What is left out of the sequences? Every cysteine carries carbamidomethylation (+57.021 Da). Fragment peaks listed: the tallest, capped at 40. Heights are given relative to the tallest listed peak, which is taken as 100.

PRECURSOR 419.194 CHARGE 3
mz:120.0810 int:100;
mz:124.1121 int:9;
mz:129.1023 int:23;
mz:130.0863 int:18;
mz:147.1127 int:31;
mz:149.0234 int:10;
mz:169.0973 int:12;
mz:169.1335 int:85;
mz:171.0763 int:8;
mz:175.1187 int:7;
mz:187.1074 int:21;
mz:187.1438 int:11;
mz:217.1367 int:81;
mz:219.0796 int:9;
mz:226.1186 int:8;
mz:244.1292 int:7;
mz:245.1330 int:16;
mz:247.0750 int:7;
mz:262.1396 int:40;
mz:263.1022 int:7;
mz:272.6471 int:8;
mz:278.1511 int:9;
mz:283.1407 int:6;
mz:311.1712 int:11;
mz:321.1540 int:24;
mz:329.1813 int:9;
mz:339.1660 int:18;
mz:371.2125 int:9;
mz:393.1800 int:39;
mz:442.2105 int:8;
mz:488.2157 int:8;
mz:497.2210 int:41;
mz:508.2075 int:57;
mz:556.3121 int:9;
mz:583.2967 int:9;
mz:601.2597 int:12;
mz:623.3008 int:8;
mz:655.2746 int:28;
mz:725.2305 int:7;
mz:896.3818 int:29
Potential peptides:
* IMPASTFDMDK: almost certain
PTMs: none
Elemental formula: C54H86N12O18S2
Protein: Carnosine N-methyltransferase (CARNMT1, Q8N4J0)
Location: 147-157
Neutral mass: 1254.560 Da
Peak identities: 120.0810 immonium F | 217.1367 a2 | 508.2075 y4 | 497.2210 y9-H2O 2+ | 262.1396 y2 | 393.1800 y3 | 147.1127 y1 | 896.3818 y8-H2O | 655.2746 y5 | 129.1023 y1-H2O | 130.0863 y1-NH3 | 245.1330 b2 | 169.0973 PA internal | 219.0796 DM-CO internal | 583.2967 b6-H2O | 263.1022 FD internal | 247.0750 DM internal | 244.1292 y2-H2O

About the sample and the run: Organism(s): Homo sapiens. The proteins were cleaved with trypsin. The fragments were produced by HCD.